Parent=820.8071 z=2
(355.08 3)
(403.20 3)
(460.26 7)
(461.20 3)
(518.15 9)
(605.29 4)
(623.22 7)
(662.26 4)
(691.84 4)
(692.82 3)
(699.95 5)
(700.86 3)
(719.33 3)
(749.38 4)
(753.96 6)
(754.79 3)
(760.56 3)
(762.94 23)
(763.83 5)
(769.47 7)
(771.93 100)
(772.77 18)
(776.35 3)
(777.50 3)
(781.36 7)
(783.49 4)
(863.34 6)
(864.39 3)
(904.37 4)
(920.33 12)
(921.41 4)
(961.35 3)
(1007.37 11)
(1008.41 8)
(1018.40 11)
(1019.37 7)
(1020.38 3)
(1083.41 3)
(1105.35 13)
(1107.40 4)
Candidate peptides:
  SGGGGGYSGGGGS[+79.9663]YGGGGGR (confidence 95%)
Modified residues: phosphorylation on S13; Theoretical neutral mass: 1639.6012 Da; Matched intensity: 66%; Bonds covered: 7 of 19; Precursor neutral mass: 1639.600 Da
Assigned peaks:
(355.08 3) b6-18
(403.20 3) y5
(460.26 7) y6
(461.20 3) n/a
(518.15 9) b7-18
(605.29 4) n/a
(623.22 7) n/a
(662.26 4) b9-18
(691.84 4) y16^2+
(692.82 3) n/a
(699.95 5) n/a
(700.86 3) n/a
(719.33 3) b10-18
(749.38 4) y9-98
(753.96 6) n/a
(754.79 3) n/a
(760.56 3) n/a
(762.94 23) n/a
(763.83 5) n/a
(769.47 7) n/a
(771.93 100) precursor-98^2+
(772.77 18) n/a
(776.35 3) b11-18
(777.50 3) n/a
(781.36 7) n/a
(783.49 4) n/a
(863.34 6) y11-98
(864.39 3) y11-98 M+1
(904.37 4) y10
(920.33 12) b13-98 or y12-98
(921.41 4) n/a
(961.35 3) y11
(1007.37 11) y13-98
(1008.41 8) y13-98 M+1
(1018.40 11) y12
(1019.37 7) y12 M+1
(1020.38 3) n/a
(1083.41 3) b14-98
(1105.35 13) y13
(1107.40 4) n/a

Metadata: Origin (species): Arabidopsis thaliana. Recorded for this sample: material: whole cell extract phosphopeptides; treatment: in vitro kinase reaction with SnRK2.6; extract: phosphopeptide enrichment; atp label: 16O4-ATP and 18O4-ATP reactions mixed. Digestion: trypsin. What were the spectra measured on? LTQ Orbitrap Velos. Fragment tolerance: 0.5 m/z.